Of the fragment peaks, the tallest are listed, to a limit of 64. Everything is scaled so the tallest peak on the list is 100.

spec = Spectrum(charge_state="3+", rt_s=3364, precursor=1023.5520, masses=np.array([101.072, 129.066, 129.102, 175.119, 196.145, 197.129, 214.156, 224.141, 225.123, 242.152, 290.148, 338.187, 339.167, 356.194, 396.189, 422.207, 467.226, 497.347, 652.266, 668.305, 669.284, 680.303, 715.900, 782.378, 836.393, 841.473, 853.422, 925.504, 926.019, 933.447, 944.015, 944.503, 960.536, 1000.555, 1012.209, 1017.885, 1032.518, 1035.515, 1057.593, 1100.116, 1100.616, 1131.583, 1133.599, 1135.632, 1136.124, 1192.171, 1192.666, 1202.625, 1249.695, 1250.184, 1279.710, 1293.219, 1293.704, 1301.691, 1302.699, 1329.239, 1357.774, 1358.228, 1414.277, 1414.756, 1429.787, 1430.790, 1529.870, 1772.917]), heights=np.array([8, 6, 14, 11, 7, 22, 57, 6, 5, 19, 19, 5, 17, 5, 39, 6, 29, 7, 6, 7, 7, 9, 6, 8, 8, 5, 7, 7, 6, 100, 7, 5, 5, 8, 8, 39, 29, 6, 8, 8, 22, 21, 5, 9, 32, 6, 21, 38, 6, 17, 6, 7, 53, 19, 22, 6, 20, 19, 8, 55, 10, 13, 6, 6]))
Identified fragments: 175.119 is y1 | 290.148 is y2 | 680.303 is y6 | 836.393 is y8 | 933.447 is y9 | 467.226 is y9 2+ | 1032.518 is y10 | 1131.583 is y11 | 1202.625 is y12 | 1301.691 is y13 | 1429.787 is y14 | 1772.917 is y17 | 1100.116 is y21 2+ | 1135.632 is y22 2+ | 1192.171 is y23 2+ | 1249.695 is y24 2+ | 242.152 is b2 | 356.194 is b3 | 224.141 is b2-H2O | 225.123 is b2-NH3 | 338.187 is b3-H2O | 339.167 is b3-NH3 | 396.189 is b4-NH3 | 668.305 is b7-H2O | 669.284 is b7-NH3 | 782.378 is b8-NH3 | 1279.710 is b13-NH3 | 925.504 is b18-NH3 2+ | 960.536 is b19-H2O 2+ | 101.072 is a1 | 214.156 is a2 | 1017.885 is prec-NH3 3+ | 129.066 is internal GA | 197.129 is internal VP | 1302.699 is y13 isotope | 1430.790 is y14 isotope
Best match: QINGASDLASLLLDEVKVAVVPGVAFGDDR (confidence 99%)
PTMs: none
Formula: C135H222N36O45
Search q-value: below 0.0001
From protein: Aminotransferase (SAMN02745219_00479, A0A1M6BQT0)
Neutral mass: 3067.634 Da

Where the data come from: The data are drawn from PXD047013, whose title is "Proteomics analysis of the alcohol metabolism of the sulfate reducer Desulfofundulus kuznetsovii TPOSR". The sample was prepared from Desulfofundulus sp. TPOSR. Sample conditions: strain: TPOSR (DSM 110707); genome: GCF_011393055.1; material: cells; treatment: lactate (20 mM) as electron donor; time: mid-exponential phase. The digesting enzyme was trypsin. MS/MS on Orbitrap Exploris 480, fragmentation by HCD.